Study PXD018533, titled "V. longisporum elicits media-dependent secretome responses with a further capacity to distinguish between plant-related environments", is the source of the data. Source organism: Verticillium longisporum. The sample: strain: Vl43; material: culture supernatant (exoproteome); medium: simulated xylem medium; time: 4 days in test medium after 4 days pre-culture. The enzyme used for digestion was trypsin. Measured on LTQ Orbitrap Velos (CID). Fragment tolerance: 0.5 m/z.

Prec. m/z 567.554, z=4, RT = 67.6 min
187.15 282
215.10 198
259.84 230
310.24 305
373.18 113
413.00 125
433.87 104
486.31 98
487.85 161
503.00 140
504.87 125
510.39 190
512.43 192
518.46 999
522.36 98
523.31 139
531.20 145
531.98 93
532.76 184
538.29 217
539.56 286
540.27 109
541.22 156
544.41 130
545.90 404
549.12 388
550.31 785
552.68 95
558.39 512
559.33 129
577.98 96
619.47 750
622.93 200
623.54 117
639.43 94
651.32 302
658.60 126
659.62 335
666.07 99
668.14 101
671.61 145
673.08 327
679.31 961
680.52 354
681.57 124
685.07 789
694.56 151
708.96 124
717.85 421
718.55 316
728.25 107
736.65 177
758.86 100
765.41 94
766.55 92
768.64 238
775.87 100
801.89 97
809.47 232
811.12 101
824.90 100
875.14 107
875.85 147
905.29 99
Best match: DVPIILSGLDYDTFVTPVFR, probability 0.99
Modifications: none
Monoisotopic mass: 2266.1885 Da
Matched intensity: 27%
Bond coverage: 7 of 19
Order taken from the database: D1-V2, P3-I5, L6-S7, G8-D10, Y11-F14, P17-R20
Labelled peaks: 187.15 is a2 | 215.10 is b2 | 310.24 is y5++ | 512.43 is b10++ | 518.46 is y4 | 538.29 is b5 | 619.47 is y5 | 622.93 is y10++ | 651.32 is b12++ or b6 | 718.55 is y6 | 765.41 is y13++ | 824.90 is b15++